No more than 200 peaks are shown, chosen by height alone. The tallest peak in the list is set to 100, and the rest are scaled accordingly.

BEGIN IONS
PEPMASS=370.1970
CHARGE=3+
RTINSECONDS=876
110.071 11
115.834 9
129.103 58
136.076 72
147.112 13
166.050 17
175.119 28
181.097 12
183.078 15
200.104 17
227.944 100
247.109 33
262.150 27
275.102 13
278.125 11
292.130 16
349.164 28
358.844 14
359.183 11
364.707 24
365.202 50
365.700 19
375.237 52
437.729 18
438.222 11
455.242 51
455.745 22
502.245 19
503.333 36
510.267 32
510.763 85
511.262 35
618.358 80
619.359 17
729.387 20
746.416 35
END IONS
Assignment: AQYQDKLSR
How sure: 99%
Next best: nothing close
Calculated monoisotopic mass: 1107.5673 Da | Mass error: +1.7 ppm | Matched intensity: 66% | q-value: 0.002 | Neutral mass: 1107.569 Da | Order not fixed by the main ion series: A1-Q2
Identified fragments: 136.076 -> Y immonium; 175.119 -> y1; 183.078 -> b2-NH3; 200.104 -> b2; 262.150 -> y2; 292.130 -> int. QY; 364.707 -> y6-H2O(2+); 365.202 -> y6-NH3(2+); 365.700 -> y6-NH3(2+) M+1; 375.237 -> y3; 455.242 -> y7(2+); 455.745 -> y7(2+) M+1; 503.333 -> y4; 510.267 -> y8-H2O(2+); 510.763 -> y8-NH3(2+); 511.262 -> y8-NH3(2+) M+1; 618.358 -> y5; 619.359 -> y5 M+1; 729.387 -> y6-NH3; 746.416 -> y6

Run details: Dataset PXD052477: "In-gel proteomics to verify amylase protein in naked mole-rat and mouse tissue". Species in the dataset: Mus musculus and Heterocephalus glaber. Sample conditions: extract: in-gel tryptic digest. The digest was prepared with trypsin. Measured on Orbitrap Exploris 480 (HCD).